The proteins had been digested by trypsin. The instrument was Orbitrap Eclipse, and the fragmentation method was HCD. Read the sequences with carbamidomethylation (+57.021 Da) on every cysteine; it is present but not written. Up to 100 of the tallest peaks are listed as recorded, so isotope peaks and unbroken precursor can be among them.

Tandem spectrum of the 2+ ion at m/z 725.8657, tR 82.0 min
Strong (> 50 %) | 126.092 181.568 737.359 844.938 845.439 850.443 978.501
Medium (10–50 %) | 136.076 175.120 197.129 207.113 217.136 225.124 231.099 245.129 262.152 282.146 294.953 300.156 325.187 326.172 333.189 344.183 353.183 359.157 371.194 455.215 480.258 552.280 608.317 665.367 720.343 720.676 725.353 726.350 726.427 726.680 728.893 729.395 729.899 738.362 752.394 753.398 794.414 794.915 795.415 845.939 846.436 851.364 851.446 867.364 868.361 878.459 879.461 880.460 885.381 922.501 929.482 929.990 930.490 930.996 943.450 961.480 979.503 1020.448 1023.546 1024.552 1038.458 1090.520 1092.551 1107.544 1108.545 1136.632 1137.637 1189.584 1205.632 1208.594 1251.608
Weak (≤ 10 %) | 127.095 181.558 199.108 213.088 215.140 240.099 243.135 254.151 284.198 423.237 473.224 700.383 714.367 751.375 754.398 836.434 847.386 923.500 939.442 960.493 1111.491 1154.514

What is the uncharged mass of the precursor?
1449.717 Da, found by subtracting 1.00728 from the m/z and multiplying the difference by 2.

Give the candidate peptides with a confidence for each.
(ac)-SLTEQIEQFASR
Conf.: 99%

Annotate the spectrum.
y1 (175.120); a2 (215.140); b2-H2O (225.124); b2 (243.135); y2 (262.152); b3-H2O (326.172); y3 (333.189); b3 (344.183); internal EQI-H2O (353.183); internal TEQ (359.157); internal EQI (371.194); b4-H2O (455.215); b4 (473.224); y4 (480.258); y5 (608.317); b6 (714.367); y6 (737.359); y6 M+1 (738.362); y7 (850.443); y7 M+1 (851.446); y8-H2O (960.493); y8-NH3 (961.480); y8 (978.501); y8 M+1 (979.503); y9-NH3 (1090.520); y9 (1107.544); y9 M+1 (1108.545); b10 (1189.584); y10 (1208.594)

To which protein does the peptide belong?
SAGA complex/NuA4 acetyltransferase complex subunit TRA1 (TRA1, P38811), residues 2 to 13.

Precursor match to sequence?
Theoretical m/z = 725.8623, thus error = +4.7 ppm.

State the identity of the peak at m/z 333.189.
m/z 333.189, ion y3, the last 3 residues (ASR), charge 1+.